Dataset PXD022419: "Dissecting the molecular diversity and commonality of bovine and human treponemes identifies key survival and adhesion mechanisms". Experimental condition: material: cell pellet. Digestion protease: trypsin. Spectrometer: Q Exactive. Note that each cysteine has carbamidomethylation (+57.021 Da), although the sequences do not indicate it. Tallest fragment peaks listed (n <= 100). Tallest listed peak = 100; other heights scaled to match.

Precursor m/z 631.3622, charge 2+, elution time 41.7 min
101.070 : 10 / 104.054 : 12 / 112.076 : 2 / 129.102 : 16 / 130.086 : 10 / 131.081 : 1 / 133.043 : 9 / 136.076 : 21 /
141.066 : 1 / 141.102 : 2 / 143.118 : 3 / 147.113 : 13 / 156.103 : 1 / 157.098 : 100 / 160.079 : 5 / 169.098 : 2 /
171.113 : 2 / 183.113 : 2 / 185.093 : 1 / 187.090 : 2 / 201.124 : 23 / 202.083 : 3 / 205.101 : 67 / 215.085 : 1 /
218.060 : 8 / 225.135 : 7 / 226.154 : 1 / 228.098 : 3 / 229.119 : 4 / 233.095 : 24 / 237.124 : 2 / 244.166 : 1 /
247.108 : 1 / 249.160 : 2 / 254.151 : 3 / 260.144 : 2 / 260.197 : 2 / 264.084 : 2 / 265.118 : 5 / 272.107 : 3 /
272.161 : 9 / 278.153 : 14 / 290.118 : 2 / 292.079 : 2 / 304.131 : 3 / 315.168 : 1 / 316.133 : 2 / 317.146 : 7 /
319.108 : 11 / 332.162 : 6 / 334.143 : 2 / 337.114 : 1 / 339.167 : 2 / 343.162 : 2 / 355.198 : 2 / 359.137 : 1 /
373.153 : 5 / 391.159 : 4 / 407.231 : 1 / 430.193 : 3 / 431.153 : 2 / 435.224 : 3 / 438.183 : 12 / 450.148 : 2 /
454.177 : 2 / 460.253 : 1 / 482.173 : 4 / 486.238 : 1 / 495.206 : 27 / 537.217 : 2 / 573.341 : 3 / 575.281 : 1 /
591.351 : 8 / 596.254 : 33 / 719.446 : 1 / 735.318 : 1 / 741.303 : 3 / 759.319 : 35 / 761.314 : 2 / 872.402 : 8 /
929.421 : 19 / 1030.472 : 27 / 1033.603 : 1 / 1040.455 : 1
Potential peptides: {"DINSIKPAYLK": "90%"}
PTMs: none; Formula: C58H96N14O17; Explained intensity: 16%; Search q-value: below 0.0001; Observed mass: 1260.710 Da; Residues whose order the peaks leave open: D1-I2, P7-Y9
Assignments:
147.11 → y1+
260.20 → y2+
591.35 → y5+
719.45 → y6+
1033.60 → y9+
229.12 → b2+
343.16 → b3+
430.19 → b4+
129.10 → y1-H2O+
130.09 → y1-NH3+
201.12 → a2+
315.17 → a3+
136.08 → imm. Y
Likely co-fragmented peptide: TMTGLYTGCMK (2+), giving b2+ 233.10, y2+ 278.15, b3+ 334.14, y3+ 438.18, y4+ 495.21, y5+ 596.25, y6+ 759.32, y7+ 872.40, y8+ 929.42, y9+ 1030.47